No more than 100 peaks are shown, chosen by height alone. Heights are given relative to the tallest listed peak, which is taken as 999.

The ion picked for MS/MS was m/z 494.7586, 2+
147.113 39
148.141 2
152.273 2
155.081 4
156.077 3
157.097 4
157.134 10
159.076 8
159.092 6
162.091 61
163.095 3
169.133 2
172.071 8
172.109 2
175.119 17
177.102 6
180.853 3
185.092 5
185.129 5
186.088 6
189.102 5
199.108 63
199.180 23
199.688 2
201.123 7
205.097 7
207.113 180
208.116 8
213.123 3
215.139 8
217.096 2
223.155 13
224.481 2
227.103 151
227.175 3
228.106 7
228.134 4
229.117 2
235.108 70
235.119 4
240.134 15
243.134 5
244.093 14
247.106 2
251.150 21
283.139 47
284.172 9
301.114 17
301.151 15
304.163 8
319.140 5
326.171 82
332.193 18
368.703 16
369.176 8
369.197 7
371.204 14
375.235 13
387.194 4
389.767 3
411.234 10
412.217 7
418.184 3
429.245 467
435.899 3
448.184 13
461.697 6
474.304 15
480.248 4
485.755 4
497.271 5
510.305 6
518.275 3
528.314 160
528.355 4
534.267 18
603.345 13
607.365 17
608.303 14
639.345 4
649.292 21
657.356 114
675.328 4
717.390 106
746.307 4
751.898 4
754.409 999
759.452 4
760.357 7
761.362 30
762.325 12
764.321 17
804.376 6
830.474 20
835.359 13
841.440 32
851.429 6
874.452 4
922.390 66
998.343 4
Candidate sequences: {"FSPEVPGQK": "firm, 99%"}
Monoisotopic mass: 987.5025 Da
Cleavages seen: 7 of 8
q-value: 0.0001
Protein match: Microtubule-associated protein 1B (Map1b, P14873)
Labelled peaks: y1 at 147.11, int. PG at 155.08, int. SP-CO at 157.10, int. SP at 185.09, int. GQ at 186.09, int. PE-CO at 199.11, int. EV-CO at 201.12, a2 at 207.11, a2 isotope at 208.12, b2-H2O at 217.10, int. PE at 227.10, int. PE isotope at 228.11, int. EV at 229.12, b2 at 235.11, int. PGQ at 283.14, a3 at 304.16, int. PEV at 326.17, y3 at 332.19, y7-H2O++ at 368.70, y7-NH3++ at 369.20, y4-H2O at 411.23, y4-NH3 at 412.22, y4 at 429.25, int. PEVPG at 480.25, precursor-H2O++ at 485.76, y5 at 528.31, int. PEVPGQ at 608.30, y6-H2O at 639.35, y6 at 657.36, y7 at 754.41, y8 at 841.44

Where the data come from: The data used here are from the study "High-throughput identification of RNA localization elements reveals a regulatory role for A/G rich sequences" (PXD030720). Sample source (organism): Mus musculus. Recorded for this sample: material: RNA pull-down eluate from differentiated neuronal cell lysate; extract: desthiobiotinylated RNA affinity purification. Proteins were digested with trypsin. Acquisition instrument: Q Exactive HF. Processing: isotope clusters collapsed and converted to charge 1; other peaks left as measured.